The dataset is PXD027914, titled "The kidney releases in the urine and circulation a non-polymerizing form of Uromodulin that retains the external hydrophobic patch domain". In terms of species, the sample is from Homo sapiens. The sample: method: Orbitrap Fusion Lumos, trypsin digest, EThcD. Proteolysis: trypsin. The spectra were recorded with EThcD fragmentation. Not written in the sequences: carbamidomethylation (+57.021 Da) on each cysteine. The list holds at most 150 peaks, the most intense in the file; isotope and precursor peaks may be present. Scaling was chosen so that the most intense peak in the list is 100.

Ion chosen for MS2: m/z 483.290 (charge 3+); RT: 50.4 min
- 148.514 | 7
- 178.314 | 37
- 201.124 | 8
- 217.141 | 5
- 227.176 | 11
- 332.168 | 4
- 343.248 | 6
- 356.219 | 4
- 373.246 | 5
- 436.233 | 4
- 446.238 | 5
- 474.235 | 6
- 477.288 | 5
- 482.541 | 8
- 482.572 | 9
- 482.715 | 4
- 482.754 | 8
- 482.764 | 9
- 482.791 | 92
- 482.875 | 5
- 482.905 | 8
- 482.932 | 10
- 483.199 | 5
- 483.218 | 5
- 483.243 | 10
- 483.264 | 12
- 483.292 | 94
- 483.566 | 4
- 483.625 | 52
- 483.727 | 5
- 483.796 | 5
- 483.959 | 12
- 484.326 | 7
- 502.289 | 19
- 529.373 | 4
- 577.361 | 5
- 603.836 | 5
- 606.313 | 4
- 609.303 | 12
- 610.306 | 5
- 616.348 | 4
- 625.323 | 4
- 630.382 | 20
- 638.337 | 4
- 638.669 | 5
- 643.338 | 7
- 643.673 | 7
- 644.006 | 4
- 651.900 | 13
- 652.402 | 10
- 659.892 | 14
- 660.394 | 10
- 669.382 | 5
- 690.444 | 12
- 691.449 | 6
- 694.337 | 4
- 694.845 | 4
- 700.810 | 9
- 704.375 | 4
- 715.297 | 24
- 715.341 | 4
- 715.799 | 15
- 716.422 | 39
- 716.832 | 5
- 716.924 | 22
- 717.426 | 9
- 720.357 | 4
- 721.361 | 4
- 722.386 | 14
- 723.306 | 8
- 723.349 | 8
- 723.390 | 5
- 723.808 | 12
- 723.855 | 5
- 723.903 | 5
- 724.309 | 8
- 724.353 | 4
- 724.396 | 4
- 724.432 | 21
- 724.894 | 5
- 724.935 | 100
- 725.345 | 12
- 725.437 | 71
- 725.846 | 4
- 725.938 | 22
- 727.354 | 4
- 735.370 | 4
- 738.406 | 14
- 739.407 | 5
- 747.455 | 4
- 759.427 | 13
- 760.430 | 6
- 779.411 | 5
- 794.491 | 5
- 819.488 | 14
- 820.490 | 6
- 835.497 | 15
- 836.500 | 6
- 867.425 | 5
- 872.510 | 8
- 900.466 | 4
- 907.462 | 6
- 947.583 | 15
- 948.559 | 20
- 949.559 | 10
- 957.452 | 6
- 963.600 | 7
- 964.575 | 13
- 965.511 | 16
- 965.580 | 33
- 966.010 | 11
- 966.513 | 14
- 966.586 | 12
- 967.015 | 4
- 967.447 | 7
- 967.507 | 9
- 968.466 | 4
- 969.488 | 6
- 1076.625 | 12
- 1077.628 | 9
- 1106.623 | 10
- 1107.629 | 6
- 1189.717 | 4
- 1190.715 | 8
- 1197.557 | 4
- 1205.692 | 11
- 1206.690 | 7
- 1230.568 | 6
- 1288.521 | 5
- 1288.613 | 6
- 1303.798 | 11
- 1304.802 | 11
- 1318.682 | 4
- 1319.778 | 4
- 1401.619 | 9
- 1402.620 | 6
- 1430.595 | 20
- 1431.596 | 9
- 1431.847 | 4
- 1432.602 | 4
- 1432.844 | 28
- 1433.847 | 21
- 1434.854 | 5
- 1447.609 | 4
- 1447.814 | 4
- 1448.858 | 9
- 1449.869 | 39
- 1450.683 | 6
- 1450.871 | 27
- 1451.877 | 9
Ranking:
  ELLEKELHPVLK | 99%
Elemental formula: C67H114N16O19
Calculated monoisotopic mass: 1446.8446 Da
Bond coverage: 10 of 11
Species: Homo sapiens
Neutral mass: 1446.848 Da
Identified fragments:
prec³⁺ 483.292
prec³⁺+i 483.625
prec²⁺ 724.432
c5 630.382
c4 502.289
z8 947.583
c11²⁺ 659.892
z7 819.488
z11²⁺ 651.900
c6 759.427
prec³⁺+2i 483.959
z6 690.444
z9 1076.625
z11+H 1303.798
c10 1205.692
z11+H+i 1304.802
c9 1106.623
z11²⁺+i 652.402
c11²⁺+i 660.394
z9+H 1077.628
z10+H 1190.715
c7 872.510
c10+i 1206.690
y8 963.600
z7+H 820.490
c6+i 760.430
z3 343.248
c9+i 1107.629
z6+H 691.449
prec-H2O³⁺ 477.288
c3 373.246
z5 577.361
z10 1189.717
b3 356.219